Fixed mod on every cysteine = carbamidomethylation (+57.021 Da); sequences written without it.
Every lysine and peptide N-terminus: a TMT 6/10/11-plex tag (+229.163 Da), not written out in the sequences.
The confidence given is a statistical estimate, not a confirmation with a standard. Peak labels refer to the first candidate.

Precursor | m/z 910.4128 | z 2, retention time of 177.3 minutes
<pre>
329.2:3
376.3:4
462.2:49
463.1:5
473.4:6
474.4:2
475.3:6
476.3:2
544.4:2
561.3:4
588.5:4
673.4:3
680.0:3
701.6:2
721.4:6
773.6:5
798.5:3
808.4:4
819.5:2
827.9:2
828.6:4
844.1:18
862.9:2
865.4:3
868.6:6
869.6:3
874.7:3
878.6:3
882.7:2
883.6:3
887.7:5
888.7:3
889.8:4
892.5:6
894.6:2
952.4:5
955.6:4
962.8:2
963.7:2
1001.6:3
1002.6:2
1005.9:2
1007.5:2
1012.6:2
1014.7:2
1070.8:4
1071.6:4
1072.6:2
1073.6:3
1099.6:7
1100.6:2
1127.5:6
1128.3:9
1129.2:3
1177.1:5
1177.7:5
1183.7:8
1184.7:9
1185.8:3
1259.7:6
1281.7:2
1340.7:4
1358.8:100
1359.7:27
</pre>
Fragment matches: 462.2 y4, 561.3 y5 +V, 808.4 y7 +SC, 865.4 y8 +G, 952.4 y9 +S, 868.6 b6, 955.6 b7 +S, 1012.6 b8 +G, 1259.7 b10 +SC, 1358.8 b11 +V, 1340.7 b11-H2O, 1071.6 a9, 463.1 y4 isotope, 869.6 b6 isotope, 1359.7 b11 isotope
Best hit: AVSSFFSGSCVPCAD
Conf.: 99%
Monoisotopic mass: 1818.8120 Da
Precursor mass error: -0.5 ppm
Matched intensity: 54%
Bond coverage: 5 of 14
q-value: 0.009
Measured neutral mass: 1818.811 Da
Order not fixed by the main ion series: A1-F6, S9-C10, P12-D15

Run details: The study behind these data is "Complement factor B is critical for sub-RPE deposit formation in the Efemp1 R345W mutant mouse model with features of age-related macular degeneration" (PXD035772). The sample was prepared from Mus musculus. The sample was digested using trypsin. Recorded with CID fragmentation (instrument: Orbitrap Fusion Lumos). Low-resolution MS/MS; allow 0.5 m/z on fragment masses.